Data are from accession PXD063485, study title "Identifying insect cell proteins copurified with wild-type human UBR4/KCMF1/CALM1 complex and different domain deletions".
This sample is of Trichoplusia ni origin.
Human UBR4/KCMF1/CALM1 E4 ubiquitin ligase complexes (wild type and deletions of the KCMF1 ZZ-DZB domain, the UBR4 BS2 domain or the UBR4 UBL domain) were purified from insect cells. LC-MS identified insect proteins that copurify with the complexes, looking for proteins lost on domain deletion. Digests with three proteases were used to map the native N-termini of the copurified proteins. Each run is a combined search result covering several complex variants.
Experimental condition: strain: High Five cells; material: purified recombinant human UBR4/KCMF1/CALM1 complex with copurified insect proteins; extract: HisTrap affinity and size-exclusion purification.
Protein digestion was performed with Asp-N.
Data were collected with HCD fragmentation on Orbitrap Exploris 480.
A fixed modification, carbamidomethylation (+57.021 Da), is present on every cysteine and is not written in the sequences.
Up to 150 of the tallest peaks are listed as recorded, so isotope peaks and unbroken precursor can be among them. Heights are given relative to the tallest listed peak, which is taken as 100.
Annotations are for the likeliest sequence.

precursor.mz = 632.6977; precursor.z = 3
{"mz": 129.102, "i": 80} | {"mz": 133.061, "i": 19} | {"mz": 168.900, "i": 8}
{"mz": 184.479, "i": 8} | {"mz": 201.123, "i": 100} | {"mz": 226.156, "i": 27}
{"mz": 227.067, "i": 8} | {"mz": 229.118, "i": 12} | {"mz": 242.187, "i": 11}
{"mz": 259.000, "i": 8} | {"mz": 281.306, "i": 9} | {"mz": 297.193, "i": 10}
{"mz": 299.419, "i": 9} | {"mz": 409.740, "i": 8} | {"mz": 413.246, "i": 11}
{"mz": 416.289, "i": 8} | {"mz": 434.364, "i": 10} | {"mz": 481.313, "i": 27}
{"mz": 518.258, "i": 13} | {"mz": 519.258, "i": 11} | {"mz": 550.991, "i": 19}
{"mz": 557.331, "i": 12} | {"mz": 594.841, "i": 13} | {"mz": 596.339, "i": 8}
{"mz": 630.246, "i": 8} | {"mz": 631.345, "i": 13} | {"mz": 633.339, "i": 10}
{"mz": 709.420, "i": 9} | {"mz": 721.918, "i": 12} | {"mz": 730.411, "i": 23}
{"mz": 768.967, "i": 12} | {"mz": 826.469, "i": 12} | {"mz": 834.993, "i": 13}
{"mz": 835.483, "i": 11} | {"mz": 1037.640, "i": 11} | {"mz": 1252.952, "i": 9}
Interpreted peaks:
133.061 y1
201.123 a2
229.118 b2
297.193 internal-PKA
413.246 y7-H2O++
481.313 internal-PKAAI
518.258 y4
596.339 b6
709.420 b7
721.918 y13++
730.411 y6
826.469 y7-NH3
Ranked matches:
- DIPKAAIKTDIVLKQEN, 0.90
Mods: none | Precursor mass error: -0.8 ppm | Explained intensity: 43% | Source protein: Pre-mRNA-processing factor 39 isoform X1 (LOC113504863, A0A7E5WSK8) | Neutral mass: 1895.071 Da | Order not fixed by the main ion series: D1-I2, P3-K4, K8-I11, V12-L13, K14-E16